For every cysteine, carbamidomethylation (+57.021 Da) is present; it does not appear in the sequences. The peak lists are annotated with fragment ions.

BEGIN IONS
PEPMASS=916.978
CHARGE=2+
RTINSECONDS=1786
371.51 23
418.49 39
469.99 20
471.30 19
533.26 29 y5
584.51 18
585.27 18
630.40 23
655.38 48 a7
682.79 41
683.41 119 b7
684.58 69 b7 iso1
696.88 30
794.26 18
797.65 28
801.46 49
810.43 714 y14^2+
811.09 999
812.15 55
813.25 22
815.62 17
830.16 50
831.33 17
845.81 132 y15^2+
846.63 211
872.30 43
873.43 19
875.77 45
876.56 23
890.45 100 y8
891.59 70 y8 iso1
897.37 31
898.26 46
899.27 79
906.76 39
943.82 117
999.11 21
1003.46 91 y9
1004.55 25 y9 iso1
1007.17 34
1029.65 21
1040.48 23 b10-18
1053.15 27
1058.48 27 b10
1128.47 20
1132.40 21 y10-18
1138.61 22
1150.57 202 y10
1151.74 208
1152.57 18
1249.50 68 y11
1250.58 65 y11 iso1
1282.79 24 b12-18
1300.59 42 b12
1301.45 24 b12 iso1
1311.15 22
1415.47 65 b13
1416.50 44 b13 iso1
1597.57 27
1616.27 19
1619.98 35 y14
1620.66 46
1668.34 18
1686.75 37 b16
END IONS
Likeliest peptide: AAAPCIVFLDELDSIAK - high, 99%
PTMs: only the fixed ones
Molecular formula: C82H133N19O26S
Monoisotopic mass: 1831.9390 Da
Explained intensity: 44%
Residues whose order the peaks leave open: P4-I6, E11-L12, S14-A16

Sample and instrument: Protease: trypsin. Measurements were performed with LTQ Orbitrap as the instrument. Fragment masses are of low resolution, good to about 0.5 m/z.